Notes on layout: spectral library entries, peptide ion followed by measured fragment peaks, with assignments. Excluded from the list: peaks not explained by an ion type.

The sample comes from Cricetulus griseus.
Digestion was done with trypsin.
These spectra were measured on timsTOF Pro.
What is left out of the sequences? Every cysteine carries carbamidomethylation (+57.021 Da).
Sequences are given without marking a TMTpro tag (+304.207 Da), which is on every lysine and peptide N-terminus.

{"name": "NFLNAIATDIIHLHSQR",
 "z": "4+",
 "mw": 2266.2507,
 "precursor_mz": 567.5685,
 "peakList": [
  {"moz": 110.0730, "ab": 100, "annotation": "imm(H)"},
  {"moz": 120.0820, "ab": 76, "annotation": "imm(F)"},
  {"moz": 175.1200, "ab": 15, "annotation": "y1+"},
  {"moz": 419.2580, "ab": 39, "annotation": "b1+"},
  {"moz": 527.2660, "ab": 19, "annotation": "y4+"},
  {"moz": 538.3310, "ab": 18, "annotation": "a2+"},
  {"moz": 623.3240, "ab": 8, "annotation": "y5-NH3+"},
  {"moz": 640.3480, "ab": 37, "annotation": "y5+"},
  {"moz": 679.4200, "ab": 17, "annotation": "b3+"},
  {"moz": 760.3860, "ab": 16, "annotation": "y6-NH3+"},
  {"moz": 777.4100, "ab": 54, "annotation": "y6+"},
  {"moz": 864.4800, "ab": 9, "annotation": "b5+"},
  {"moz": 890.5130, "ab": 15, "annotation": "y7+"}
]}
How sure: 0.99

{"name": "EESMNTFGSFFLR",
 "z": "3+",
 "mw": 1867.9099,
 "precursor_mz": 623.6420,
 "peakList": [
  {"moz": 104.0550, "ab": 3, "annotation": "imm(M)"},
  {"moz": 120.0820, "ab": 100, "annotation": "imm(F)"},
  {"moz": 434.2570, "ab": 5, "annotation": "b1+"},
  {"moz": 563.2980, "ab": 17, "annotation": "b2+"},
  {"moz": 582.3380, "ab": 5, "annotation": "y4+"},
  {"moz": 632.3190, "ab": 11, "annotation": "b3-H2O+"},
  {"moz": 650.3300, "ab": 24, "annotation": "b3+"},
  {"moz": 669.3730, "ab": 7, "annotation": "y5+"},
  {"moz": 726.3930, "ab": 26, "annotation": "y6+"},
  {"moz": 753.3810, "ab": 4, "annotation": "a4+"},
  {"moz": 781.3740, "ab": 5, "annotation": "b4+"},
  {"moz": 873.4620, "ab": 10, "annotation": "y7+"},
  {"moz": 895.4140, "ab": 4, "annotation": "b5+"}
]}
How sure: 0.99

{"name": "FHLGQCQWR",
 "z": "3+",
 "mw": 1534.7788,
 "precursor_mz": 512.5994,
 "peakList": [
  {"moz": 110.0720, "ab": 100, "annotation": "imm(H)"},
  {"moz": 120.0790, "ab": 29, "annotation": "imm(F)"},
  {"moz": 452.2850, "ab": 11, "annotation": "b1+"},
  {"moz": 489.2650, "ab": 3, "annotation": "y3+"},
  {"moz": 589.3390, "ab": 3, "annotation": "b2+"},
  {"moz": 777.3500, "ab": 3, "annotation": "y5+"},
  {"moz": 834.3640, "ab": 9, "annotation": "y6+"}
]}
How sure: 0.98